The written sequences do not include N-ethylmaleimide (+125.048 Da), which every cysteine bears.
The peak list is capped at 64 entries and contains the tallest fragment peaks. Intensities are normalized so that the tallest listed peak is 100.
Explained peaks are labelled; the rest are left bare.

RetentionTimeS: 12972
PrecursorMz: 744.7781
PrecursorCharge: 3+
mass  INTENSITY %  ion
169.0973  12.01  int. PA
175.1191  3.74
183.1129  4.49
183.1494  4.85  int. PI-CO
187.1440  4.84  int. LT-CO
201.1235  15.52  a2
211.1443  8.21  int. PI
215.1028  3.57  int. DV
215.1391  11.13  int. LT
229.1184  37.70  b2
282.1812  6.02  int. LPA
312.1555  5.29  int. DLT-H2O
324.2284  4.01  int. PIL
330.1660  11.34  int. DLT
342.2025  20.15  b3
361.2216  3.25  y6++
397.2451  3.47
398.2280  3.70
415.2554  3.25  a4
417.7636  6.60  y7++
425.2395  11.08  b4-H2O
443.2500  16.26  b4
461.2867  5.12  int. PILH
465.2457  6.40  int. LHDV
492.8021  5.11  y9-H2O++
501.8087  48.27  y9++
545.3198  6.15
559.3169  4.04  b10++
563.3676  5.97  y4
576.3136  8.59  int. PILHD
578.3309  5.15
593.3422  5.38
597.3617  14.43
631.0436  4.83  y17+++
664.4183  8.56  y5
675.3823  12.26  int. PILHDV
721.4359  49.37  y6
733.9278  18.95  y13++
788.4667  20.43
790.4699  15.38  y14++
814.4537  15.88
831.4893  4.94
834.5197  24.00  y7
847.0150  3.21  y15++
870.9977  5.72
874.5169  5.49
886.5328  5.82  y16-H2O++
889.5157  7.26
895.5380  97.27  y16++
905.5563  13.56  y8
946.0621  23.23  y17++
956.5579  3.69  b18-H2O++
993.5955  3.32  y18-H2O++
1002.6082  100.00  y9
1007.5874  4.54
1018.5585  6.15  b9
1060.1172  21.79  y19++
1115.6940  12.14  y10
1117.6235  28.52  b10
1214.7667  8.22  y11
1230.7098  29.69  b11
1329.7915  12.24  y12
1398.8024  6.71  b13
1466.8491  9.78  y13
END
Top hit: IDLTPILHDVLPALGTFLRK
Assignment confidence: 99%
Other candidates: none
Mods: none; Formula: C105H174N26O27; Precursor mass error: +3.7 ppm; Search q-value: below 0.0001; Source protein: Cullin-associated NEDD8-dissociated protein 1 (Cand1, Q9VKY2); Species: Drosophila melanogaster; Observed mass: 2231.312 Da

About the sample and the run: The origin of the sample is Drosophila melanogaster. The sample: strain: S2R+; material: cells; genotype: control knockdown (lacZ dsRNA). The peptides result from digestion with trypsin. The measurements used Q Exactive Plus as the mass spectrometer and HCD for fragmentation.